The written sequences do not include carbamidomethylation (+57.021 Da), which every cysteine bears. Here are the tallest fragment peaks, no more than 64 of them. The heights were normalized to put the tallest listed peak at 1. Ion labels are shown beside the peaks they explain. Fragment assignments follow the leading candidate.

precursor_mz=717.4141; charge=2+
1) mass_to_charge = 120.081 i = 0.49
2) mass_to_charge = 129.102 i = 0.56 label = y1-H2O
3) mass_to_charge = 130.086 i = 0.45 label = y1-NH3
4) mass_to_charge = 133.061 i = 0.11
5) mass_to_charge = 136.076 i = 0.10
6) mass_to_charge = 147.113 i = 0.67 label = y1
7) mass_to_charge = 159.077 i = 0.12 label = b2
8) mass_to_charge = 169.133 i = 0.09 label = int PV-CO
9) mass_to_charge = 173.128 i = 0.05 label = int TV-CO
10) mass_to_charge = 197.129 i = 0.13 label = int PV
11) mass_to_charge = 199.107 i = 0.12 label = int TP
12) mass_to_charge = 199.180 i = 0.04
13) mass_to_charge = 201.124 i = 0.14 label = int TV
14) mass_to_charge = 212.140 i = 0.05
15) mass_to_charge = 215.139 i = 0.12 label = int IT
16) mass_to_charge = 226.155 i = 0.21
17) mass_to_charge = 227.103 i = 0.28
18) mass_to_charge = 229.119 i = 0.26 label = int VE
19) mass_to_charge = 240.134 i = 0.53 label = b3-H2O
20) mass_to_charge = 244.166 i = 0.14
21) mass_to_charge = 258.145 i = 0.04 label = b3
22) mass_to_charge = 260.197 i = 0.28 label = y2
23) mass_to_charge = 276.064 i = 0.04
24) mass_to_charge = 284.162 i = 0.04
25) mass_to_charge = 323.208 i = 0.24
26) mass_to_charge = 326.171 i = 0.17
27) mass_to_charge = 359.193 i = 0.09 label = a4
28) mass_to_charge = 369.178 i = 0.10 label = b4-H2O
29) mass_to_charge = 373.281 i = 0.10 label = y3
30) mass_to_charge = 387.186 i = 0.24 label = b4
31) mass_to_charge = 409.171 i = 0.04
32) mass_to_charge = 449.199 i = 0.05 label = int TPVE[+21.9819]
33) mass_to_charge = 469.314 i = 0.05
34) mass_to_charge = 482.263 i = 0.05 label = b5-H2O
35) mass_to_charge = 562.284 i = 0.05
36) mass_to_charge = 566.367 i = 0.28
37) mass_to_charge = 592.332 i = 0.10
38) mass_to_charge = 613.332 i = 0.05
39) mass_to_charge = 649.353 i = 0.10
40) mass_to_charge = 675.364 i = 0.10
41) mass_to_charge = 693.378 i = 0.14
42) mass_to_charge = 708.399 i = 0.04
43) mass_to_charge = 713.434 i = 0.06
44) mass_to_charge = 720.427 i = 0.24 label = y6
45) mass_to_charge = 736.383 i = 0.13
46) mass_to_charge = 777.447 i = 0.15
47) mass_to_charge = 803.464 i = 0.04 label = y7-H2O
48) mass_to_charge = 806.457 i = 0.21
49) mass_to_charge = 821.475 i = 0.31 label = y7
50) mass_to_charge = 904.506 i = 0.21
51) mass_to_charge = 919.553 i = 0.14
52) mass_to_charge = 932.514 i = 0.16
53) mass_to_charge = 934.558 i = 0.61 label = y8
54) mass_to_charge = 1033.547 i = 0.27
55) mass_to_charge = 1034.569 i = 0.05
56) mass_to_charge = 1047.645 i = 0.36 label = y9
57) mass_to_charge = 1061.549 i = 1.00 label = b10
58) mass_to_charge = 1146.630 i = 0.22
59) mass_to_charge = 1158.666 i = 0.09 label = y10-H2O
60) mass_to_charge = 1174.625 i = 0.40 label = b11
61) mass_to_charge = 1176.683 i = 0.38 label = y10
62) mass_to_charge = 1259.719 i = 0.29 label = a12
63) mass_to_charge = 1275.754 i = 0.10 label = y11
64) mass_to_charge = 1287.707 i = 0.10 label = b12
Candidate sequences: {"GTVEIITPVELIK with a sodium ion in place of a proton (+21.982 Da) (unlocalised)": "90%"}
Observed mass: 1432.814 Da

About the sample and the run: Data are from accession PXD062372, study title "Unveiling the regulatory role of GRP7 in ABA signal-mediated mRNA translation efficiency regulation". Species sampled: Arabidopsis thaliana. The study examines how abscisic acid signalling regulates mRNA translation efficiency in Arabidopsis through the RNA-binding proteins GRP7 and GRP8. In this proteomics part, FLAG-tagged ribosomal protein eL18 was immunoprecipitated from transgenic seedlings to identify ribosome-associated proteins, with wild-type Col-0 seedlings as the negative control. For digestion, trypsin was used. The data were collected using HCD fragmentation.